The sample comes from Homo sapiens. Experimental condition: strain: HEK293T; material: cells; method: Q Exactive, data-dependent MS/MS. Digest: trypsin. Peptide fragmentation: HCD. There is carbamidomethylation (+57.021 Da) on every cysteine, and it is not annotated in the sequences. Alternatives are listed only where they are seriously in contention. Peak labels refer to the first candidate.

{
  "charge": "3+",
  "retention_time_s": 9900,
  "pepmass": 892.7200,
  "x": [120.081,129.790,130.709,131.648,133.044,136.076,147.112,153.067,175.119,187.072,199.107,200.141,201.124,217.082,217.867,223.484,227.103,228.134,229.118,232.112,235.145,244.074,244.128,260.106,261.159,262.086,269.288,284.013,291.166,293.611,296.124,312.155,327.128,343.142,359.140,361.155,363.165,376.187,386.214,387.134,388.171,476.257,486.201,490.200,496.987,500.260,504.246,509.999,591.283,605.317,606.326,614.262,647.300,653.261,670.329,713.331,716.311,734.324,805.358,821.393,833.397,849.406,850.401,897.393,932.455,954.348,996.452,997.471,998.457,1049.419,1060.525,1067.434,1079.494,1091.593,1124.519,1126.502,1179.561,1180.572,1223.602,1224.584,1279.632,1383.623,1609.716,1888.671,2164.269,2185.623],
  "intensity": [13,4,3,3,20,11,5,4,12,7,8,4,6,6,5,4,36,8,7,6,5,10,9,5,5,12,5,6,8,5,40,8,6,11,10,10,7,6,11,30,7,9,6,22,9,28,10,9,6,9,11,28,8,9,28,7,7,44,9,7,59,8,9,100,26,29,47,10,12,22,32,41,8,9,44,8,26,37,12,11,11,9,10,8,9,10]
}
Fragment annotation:
ion	m/z
y1	175.119
y3	386.214
y5	500.260
y6	647.300
y7	734.324
y8	897.393
y9	996.452
y10	1124.519
y11	1223.602
y12	1383.623
y14	1609.716
y14 2+	805.358
b2	262.086
b3	361.155
b4	490.200
b5	653.261
b8	954.348
b9	1067.434
y7-CH4SO	670.329
y7-H2O	716.311
y8-CH4SO	833.397
y9-CH4SO	932.455
y10-CH4SO	1060.525
b2-H2O	244.074
b3-H2O	343.142
b9-H2O	1049.419
a1	133.044
internal GE	187.072
internal PE-CO	199.107
internal VQ-CO	200.141
internal TV	201.124
internal PE	227.103
internal VQ	228.134
internal VE	229.118
internal CV-CO	232.112
internal CV	260.106
internal M[Oxidation]GGP	359.140
internal PEC	387.134
internal PECV	486.201
internal PECVQ	614.262
internal PECVQV	713.331
Imm-Y	136.076
Best candidate: CTVEYGEDLPECVQVYSM[Oxidation]GGPNR, probability 99%
Modifications: oxidation on M18
Molecular formula: C111H170N30O41S3
Monoisotopic mass: 2675.1302 Da
Intensity explained: 67%
Bond coverage: 16 of 22
Protein: DNA (cytosine-5)-methyltransferase 1 (DNMT1, P26358)
Species: Homo sapiens
Neutral mass: 2675.138 Da